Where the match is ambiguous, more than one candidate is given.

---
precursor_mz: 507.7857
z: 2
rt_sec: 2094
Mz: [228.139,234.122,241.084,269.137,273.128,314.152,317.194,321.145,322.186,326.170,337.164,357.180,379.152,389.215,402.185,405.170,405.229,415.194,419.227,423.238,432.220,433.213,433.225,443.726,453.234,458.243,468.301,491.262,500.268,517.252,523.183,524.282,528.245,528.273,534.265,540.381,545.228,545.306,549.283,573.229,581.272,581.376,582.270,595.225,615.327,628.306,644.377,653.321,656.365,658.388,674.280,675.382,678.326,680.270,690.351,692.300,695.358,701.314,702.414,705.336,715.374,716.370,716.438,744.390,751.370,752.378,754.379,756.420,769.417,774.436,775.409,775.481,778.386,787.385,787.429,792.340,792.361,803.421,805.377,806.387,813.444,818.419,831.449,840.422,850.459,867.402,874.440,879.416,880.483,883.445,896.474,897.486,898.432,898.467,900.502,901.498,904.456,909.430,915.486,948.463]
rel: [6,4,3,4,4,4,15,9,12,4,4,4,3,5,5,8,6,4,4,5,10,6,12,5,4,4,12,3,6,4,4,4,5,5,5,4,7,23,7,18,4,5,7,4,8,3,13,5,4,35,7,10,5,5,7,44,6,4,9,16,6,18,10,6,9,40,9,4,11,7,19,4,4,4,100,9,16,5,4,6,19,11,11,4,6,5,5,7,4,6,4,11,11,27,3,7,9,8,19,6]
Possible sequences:
  VQELLDAAR | secure
PTMs: none
Calculated mass: 1013.5506 Da
Precursor mass error: +6.2 ppm
Intensity explained: 33%
From protein: E3 ubiquitin-protein ligase LRSAM1 (LRSAM1, Q6UWE0)
Protein's organism: Homo sapiens
Measured neutral mass: 1013.557 Da
Residues the ladder does not order: A8-R9
Identified fragments:
m/z 317.194: y3
m/z 357.180: b3
m/z 415.194: y4-NH3
m/z 432.220: y4
m/z 453.234: b4-NH3
m/z 458.243: y8^2
m/z 528.273: y5-NH3
m/z 545.306: y5
m/z 658.388: y6
m/z 752.378: b7-NH3
m/z 769.417: b7
m/z 787.429: y7
m/z 897.486: y8-H2O
m/z 898.467: y8-NH3
m/z 915.486: y8

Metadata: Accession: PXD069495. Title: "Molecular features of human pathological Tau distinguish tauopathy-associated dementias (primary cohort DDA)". Material from Homo sapiens was analysed. Recorded for this sample: material: cerebral cortex; clinical group: chronic traumatic encephalopathy; extract: sarkosyl-insoluble fraction. Digestion was done with trypsin. The instrument was timsTOF Pro.